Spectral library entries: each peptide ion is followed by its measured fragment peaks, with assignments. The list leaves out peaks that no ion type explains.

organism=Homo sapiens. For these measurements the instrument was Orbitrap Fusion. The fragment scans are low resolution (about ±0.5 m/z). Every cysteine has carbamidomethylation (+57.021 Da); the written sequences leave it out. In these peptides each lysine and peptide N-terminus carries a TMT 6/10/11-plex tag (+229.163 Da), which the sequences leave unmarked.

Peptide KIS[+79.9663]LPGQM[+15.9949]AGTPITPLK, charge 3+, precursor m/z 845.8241
385.17 [21.5] <b3-H3PO4²⁺>
441.88 [22.9] <b4-H3PO4²⁺>
582.95 [38.3] <b7-H3PO4²⁺>
586.39 [60.3] <y3>
656.72 [15.4] <b8-H3PO4²⁺>
687.47 [23.3] <y4>
688.41 [8.9] <y4 isotope>
691.80 [32.6] <b9-H3PO4²⁺>
705.26 [10.1] <b8²⁺>
741.11 [25.1] <b9²⁺>
771.24 [100.0] <b11-H3PO4²⁺>
778.59 [24.8] <y13²⁺>
800.54 [12.1] <y5>
819.77 [37.1] <b12-H3PO4²⁺ or b11²⁺>
897.53 [75.9] <y6>
925.14 [20.1] <b13²⁺>
1031.85 [9.4] <b16-H3PO4²⁺>
1055.71 [42.5] <y8>
1056.57 [25.4] <y8 isotope>
1080.83 [9.2] <b16²⁺>
Estimated confidence: secure, 99%